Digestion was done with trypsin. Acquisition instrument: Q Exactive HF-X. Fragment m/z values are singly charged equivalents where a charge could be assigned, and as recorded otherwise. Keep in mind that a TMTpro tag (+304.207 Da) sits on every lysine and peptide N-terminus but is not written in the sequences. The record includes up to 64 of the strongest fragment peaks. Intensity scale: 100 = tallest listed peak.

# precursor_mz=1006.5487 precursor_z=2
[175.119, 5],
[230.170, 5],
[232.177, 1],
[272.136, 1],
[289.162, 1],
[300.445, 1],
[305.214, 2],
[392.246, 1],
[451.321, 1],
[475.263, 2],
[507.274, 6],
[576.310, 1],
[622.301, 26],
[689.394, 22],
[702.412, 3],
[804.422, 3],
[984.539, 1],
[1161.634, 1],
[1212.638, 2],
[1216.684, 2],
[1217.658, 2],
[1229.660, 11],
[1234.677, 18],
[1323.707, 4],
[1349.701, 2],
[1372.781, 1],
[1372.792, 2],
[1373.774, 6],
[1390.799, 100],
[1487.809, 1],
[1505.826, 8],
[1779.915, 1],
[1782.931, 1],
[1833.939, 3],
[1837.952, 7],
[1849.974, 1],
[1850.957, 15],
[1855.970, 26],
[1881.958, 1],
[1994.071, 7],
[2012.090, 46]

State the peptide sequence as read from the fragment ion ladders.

Precursor m/z 1006.5487, charge 2+, neutral mass 2011.083 Da.

y series, C-terminal residue first, counted from water plus a proton (19.018):
y1 175.119: +156.101 = R
y2 289.162: +114.043 = N
y4 475.263: +186.101 = possibly S + V
y5 576.310: +101.047 = T
y6 689.394: +113.084 = L/I
y7 804.422: +115.028 = D
y 1390.799: +586.377 = residues left unassigned
y 1505.826: +115.027 = D
From the last y ion up to MH+: 506.26 = possibly D + S, after taking off the terminal +304.21

b series | from N-terminus | start H+ (1.007):
b1 392.246: +391.239 = S with the terminal +304.21
b2 507.274: +115.028 = D
b3 622.301: +115.027 = D
b 1323.707: +701.406 = residues left unassigned

Sequence with mass gaps: SDD[gap 586.377]DLT[gap 186.101]NR. Mass does not tell L from I, so L stands for either.

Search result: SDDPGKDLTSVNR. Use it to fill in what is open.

PGK[+304.2071] accounts for the 586.377 gap (calc. 586.376).
SV accounts for the 186.101 gap (calc. 186.100).
Its calculated mass is 2011.083 Da, and the precursor gives 2011.083.

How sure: high, 99%
Fragment ions: 175.119 is y1, 272.136 is y2-NH3, 289.162 is y2, 305.214 is whole tag, 392.246 is b1, 475.263 is y4, 507.274 is b2, 576.310 is y5, 622.301 is b3, 689.394 is y6, 702.412 is internal DPGK, 804.422 is y7, 1323.707 is b7, 1372.792 is y10-H2O, 1373.774 is y10-NH3, 1390.799 is y10, 1487.809 is y11-H2O, 1505.826 is y11, 2012.090 is precursor